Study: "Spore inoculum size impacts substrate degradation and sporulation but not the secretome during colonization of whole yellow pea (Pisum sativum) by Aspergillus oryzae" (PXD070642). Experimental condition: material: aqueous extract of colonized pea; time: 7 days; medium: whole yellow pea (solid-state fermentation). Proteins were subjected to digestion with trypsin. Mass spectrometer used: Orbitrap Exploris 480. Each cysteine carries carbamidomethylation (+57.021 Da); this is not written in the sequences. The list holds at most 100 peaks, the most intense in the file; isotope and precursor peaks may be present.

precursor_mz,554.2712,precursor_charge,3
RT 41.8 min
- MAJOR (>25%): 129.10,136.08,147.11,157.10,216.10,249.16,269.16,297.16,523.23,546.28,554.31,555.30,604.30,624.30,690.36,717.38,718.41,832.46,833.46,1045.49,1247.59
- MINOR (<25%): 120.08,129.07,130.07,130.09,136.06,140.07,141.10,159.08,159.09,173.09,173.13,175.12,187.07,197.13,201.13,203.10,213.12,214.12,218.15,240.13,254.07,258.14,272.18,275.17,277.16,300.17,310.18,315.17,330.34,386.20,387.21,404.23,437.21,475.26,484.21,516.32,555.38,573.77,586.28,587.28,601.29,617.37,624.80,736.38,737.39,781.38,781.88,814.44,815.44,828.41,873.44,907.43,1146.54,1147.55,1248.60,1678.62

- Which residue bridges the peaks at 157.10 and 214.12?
  The observed gap, 57.02, agrees with the residue mass of glycine (G), 57.02.

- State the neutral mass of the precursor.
  Take the m/z, subtract 1.00728, multiply what remains by 3, and you get 1659.792 Da.

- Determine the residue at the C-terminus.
  K, lysine.

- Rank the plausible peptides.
  VGGTVTTGN(+0.98)HFNAWAK
Reliability: probable

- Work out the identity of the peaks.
  147.11: y1
218.15: y2
404.23: y3
736.38: y6
873.44: y7
1045.49: y9
1146.54: y10
573.77: y10++
1247.59: y11
624.30: y11++
781.38: y15++
157.10: b2
214.12: b3
315.17: b4
130.09: y1-NH3
201.13: y2-NH3
387.21: y3-NH3
297.16: b4-H2O
907.43: b10-H2O
129.10: a2
216.10: internal GGT
240.13: internal GTV-H2O
258.14: internal GTV
120.08: imm F
159.09: imm W
737.39: y6 isotope
1147.55: y10 isotope
1248.60: y11 isotope

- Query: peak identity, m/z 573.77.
  The ion y10++ accounts for m/z 573.77: the last 10 residues (TGNHFNAWAK), charge 2+.

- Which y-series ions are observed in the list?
  y1, y2, y3, y6, y7, y9, y10, y11 and y15.